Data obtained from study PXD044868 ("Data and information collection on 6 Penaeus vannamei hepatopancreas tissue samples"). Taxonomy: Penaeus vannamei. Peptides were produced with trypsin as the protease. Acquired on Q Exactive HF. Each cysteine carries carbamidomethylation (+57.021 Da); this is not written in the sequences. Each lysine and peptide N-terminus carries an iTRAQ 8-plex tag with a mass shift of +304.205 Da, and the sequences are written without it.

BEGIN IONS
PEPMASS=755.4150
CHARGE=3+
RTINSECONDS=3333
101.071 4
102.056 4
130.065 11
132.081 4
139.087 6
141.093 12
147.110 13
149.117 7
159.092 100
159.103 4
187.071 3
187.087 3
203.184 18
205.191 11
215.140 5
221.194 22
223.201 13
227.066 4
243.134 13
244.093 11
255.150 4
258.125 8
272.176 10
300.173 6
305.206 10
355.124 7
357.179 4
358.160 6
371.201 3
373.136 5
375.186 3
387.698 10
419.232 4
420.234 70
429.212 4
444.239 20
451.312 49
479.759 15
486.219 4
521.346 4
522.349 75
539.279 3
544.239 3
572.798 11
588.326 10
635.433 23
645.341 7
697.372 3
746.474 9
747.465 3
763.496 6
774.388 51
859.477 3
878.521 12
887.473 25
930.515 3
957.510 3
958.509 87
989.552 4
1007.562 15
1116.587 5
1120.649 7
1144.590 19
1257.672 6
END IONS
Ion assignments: 451.312 -> y1; 522.349 -> y2; 635.433 -> y3; 763.496 -> y4; 878.521 -> y5; 1007.562 -> y6; 1120.649 -> y7; 420.234 -> b1; 588.326 -> b3; 645.341 -> b4; 774.388 -> b5; 887.473 -> b6; 958.509 -> b7; 1144.590 -> b8; 1257.672 -> b9; 746.474 -> y4-NH3; 989.552 -> y6-H2O; 859.477 -> a6; 930.515 -> a7; 1116.587 -> a8; 187.071 -> internal GE; 215.140 -> internal EL-CO; 243.134 -> internal EL; 244.093 -> internal DQ; 355.124 -> internal EDQ-H2O; 358.160 -> internal LED; 373.136 -> internal EDQ; 429.212 -> internal WLE; 486.219 -> internal LEDQ; 539.279 -> internal PAGELA; 544.239 -> internal WLED; 101.071 -> imm. Q; 102.056 -> imm. E; 159.092 -> imm. W
Leading candidate: DPAGELAWLEDQLAK
Posterior probability: 99%
Modified residues: only the fixed ones; Molecular formula: C88[13C]14H162N24[15N]2O31; Theoretical neutral mass: 2263.2310 Da; Precursor error: -3.4 ppm; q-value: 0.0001; Source protein: Sphingomyelin phosphodiesterase (C7M84_010763, A0A423T323); Protein positions: 394-408; Taxon: Penaeus vannamei